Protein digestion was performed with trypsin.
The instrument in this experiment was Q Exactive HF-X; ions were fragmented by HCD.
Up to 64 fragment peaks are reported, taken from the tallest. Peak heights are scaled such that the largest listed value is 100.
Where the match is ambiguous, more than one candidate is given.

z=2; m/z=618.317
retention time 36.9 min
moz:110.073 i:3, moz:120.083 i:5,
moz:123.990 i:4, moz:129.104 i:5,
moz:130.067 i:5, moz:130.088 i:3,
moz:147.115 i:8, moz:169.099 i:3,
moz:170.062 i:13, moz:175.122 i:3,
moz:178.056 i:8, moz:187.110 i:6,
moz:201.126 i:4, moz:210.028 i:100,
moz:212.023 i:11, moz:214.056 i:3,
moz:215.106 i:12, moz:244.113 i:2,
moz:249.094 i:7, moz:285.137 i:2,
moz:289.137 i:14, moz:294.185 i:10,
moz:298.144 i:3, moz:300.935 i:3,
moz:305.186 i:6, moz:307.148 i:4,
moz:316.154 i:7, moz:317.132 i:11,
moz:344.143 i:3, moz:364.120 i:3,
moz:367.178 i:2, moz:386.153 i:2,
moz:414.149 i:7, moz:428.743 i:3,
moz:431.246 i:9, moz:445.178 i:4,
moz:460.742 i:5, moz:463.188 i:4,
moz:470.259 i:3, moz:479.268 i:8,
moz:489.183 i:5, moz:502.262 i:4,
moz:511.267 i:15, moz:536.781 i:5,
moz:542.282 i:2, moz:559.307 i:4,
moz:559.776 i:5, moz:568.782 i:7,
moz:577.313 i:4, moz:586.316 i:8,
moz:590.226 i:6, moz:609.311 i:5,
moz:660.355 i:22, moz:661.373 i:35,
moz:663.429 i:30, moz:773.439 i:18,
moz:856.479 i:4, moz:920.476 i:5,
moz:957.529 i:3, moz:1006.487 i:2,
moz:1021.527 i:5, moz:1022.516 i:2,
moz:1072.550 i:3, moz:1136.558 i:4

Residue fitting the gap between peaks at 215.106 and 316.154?
With a residue mass of 101.048, threonine (T) matches the gap of 101.048.

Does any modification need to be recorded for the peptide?
Yes, this peptide carries oxidation on M4.

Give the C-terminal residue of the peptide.
Lysine, K.

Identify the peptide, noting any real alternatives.
* VDTM(+15.99)ITQHFK (99%)

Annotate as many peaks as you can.
110.073 -> Imm-H, 120.083 -> Imm-F, 129.104 -> y1-H2O, 130.088 -> y1-NH3, 147.115 -> y1, 187.110 -> a2, 215.106 -> b2, 294.185 -> y2, 298.144 -> b3-H2O, 316.154 -> b3, 364.120 -> DTM(+15.99) internal, 367.178 -> TQH internal, 428.743 -> y7-CH4SO 2+, 431.246 -> y3, 445.178 -> b4-H2O, 460.742 -> y7 2+, 463.188 -> b4, 479.268 -> y8-CH4SO 2+, 502.262 -> y8-H2O 2+, 511.267 -> y8 2+, 536.781 -> y9-CH4SO 2+, 542.282 -> y4-NH3, 559.307 -> y4, 559.776 -> y9-H2O 2+, 568.782 -> y9 2+, 586.316 -> parent-CH4SO 2+, 609.311 -> parent-H2O 2+, 660.355 -> y5, 773.439 -> y6, 856.479 -> y7-CH4SO, 920.476 -> y7, 957.529 -> y8-CH4SO, 1021.527 -> y8, 1072.550 -> y9-CH4SO, 1136.558 -> y9

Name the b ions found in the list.
b2, b3 and b4.

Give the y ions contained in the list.
y1, y2, y3, y4, y5, y6, y7, y8 and y9.

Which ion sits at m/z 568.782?
That's y9 2+ at m/z 568.782, in other words the last 9 residues (DTMITQHFK), charge 2+.